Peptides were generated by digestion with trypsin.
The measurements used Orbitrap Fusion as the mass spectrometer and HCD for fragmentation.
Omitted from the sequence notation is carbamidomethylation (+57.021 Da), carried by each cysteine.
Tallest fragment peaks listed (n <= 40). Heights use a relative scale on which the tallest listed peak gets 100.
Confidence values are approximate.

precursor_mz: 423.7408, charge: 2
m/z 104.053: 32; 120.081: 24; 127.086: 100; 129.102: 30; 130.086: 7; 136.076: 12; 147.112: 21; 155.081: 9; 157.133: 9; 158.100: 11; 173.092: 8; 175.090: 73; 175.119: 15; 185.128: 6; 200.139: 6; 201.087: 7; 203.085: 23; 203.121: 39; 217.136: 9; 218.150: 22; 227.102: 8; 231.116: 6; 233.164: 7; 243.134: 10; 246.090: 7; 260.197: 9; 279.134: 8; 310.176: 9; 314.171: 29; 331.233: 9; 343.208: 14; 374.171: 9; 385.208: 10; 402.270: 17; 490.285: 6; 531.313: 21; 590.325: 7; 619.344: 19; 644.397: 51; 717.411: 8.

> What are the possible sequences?
AMLVDVAK
How sure: 95%
Not ruled out: none in contention

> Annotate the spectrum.
147.11 = y1 | 218.15 = y2 | 531.31 = y5 | 644.40 = y6 | 203.09 = b2 | 129.10 = y1-H2O | 130.09 = y1-NH3 | 200.14 = y2-H2O | 175.09 = a2 | 314.17 = int. VDV | 385.21 = int. VDVA | 104.05 = imm(M)